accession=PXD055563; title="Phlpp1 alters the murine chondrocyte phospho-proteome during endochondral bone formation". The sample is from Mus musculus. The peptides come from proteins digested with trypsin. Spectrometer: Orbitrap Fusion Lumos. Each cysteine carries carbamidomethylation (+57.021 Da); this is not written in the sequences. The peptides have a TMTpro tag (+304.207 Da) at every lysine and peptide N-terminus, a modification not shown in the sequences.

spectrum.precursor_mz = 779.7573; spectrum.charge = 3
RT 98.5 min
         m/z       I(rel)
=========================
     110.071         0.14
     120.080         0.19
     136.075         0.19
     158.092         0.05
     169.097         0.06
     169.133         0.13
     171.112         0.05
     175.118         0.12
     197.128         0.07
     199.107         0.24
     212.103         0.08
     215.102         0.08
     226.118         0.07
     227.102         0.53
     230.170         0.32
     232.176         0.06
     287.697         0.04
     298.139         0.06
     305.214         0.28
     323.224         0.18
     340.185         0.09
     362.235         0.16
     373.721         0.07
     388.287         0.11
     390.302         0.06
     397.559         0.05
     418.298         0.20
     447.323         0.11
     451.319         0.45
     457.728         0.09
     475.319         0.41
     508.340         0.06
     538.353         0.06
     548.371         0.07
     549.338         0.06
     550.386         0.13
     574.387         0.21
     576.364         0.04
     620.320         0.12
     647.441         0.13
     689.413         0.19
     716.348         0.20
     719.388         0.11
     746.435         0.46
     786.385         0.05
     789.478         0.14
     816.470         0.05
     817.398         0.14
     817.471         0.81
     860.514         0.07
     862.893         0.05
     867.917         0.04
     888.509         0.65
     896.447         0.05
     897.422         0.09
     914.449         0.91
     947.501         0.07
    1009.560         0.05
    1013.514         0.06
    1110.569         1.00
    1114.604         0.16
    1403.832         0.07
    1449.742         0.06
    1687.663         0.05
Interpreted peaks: y1-NH3 = 158.092, int AP = 169.097, int PV-CO = 169.133, int PT-CO = 171.112, y1 = 175.118, int PV = 197.128, int PT = 199.107, int GGP = 212.103, int VN[Deamidated] = 215.102, int PE = 227.102, int APE = 298.139, intact tag = 305.214, int PEL = 340.185, b1 = 362.235, a2 = 447.323, y10^2 = 457.728, b2 = 475.319, b3 = 574.387, b4 = 689.413, y8 = 716.348, b5 = 746.435, a6 = 789.478, y9 = 817.398, b6 = 817.471, a7 = 860.514, b7 = 888.509, y10-NH3 = 897.422, y10 = 914.449, y11 = 1013.514, y12 = 1110.569, b9 = 1114.604, y15 = 1449.742
Putative peptide: GIVN[Deamidated]GAAPELPVPTGGPMAGAR 99%
Elemental formula: C96[13C]7H170N26[15N]2O31S
Taxon: Mus musculus